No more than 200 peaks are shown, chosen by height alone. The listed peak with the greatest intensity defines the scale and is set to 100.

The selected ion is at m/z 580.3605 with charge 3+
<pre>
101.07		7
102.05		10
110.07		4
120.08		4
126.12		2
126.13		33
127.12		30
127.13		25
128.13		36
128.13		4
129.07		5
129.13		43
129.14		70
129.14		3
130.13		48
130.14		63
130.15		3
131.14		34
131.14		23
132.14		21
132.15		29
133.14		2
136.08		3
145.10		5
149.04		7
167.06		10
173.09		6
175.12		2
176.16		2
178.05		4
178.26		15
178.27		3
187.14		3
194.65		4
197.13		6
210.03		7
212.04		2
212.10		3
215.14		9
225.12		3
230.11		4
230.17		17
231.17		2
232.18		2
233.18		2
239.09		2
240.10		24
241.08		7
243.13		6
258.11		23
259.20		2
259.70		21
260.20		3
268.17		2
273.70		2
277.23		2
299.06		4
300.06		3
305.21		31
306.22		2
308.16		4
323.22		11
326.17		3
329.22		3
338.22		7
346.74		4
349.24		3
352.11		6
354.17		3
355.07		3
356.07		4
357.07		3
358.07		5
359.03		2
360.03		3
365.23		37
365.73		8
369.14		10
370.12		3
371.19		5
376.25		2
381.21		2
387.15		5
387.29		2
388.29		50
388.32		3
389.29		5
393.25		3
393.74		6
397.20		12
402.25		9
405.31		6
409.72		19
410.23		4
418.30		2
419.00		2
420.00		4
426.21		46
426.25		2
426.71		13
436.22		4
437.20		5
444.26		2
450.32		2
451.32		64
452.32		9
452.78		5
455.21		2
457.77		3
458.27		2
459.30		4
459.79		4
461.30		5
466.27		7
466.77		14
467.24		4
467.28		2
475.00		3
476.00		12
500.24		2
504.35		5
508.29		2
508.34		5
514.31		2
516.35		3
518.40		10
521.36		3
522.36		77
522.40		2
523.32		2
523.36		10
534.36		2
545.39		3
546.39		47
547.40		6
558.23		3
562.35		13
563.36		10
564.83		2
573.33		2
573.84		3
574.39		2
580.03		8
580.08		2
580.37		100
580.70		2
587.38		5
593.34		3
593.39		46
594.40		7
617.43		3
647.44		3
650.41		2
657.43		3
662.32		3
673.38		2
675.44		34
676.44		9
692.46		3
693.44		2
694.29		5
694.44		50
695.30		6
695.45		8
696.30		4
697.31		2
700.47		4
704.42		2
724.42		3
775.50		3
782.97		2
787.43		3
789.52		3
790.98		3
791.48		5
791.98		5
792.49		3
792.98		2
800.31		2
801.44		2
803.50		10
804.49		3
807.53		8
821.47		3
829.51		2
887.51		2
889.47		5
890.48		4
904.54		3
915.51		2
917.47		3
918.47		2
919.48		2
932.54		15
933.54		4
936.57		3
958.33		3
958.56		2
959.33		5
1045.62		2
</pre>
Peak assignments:
Imm-Q	101.07
Imm-E	102.05
reporter	126.12
reporter	126.13
reporter	127.12
reporter	127.13
reporter	128.13
reporter	128.13
reporter	129.13
reporter	129.14
reporter	129.14
reporter	130.13
reporter	130.14
reporter	130.15
reporter	131.14
reporter	131.14
reporter	132.14
reporter	132.15
reporter	133.14
b2++	273.70
whole tag	305.21
whole tag isotope	306.22
b3-H2O++	329.22
b3++	338.22
internal-EQE-H2O	369.14
internal-IEQ	371.19
internal-EQE	387.15
b4-H2O++	393.25
b4-NH3++	393.74
b4++	402.25
a1	405.31
y1	451.32
y1 isotope	452.32
b5-H2O++	457.77
b5-H2O++ isotope	458.27
b5++	466.77
b5++ isotope	467.28
internal-IEQE	500.24
y2-H2O	504.35
b6-H2O++	514.31
a2	518.40
y2	522.36
b6++	523.32
y2 isotope	523.36
b2	546.39
b2 isotope	547.40
b7-H2O++	564.83
b7++	573.84
y3	593.39
y3 isotope	594.40
a3	647.44
b3-H2O	657.43
b3	675.44
b3 isotope	676.44
y4	694.44
y4 isotope	695.45
a4	775.50
y5-H2O	789.52
b4	803.50
y5	807.53
a5	904.54
b5-NH3	915.51
b5	932.54
b5 isotope	933.54
y6	936.57
b6	1045.62
Candidates:
1. K(tmtpro)IEQELTAAK(tmtpro)	0.95
Mods: a TMTpro tag on K1 and a TMTpro tag on K10; Mass error: +6.4 ppm; Share of listed intensity explained: 55%; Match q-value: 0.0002; Organism: Mus musculus; Measured neutral mass: 1738.060 Da

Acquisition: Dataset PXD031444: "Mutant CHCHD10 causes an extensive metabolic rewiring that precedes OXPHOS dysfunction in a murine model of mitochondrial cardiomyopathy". Derived from Mus musculus. Sample details: material: heart. The peptides result from digestion with trypsin. Mass spectrometer: Orbitrap Fusion Lumos. Fragmentation method: HCD.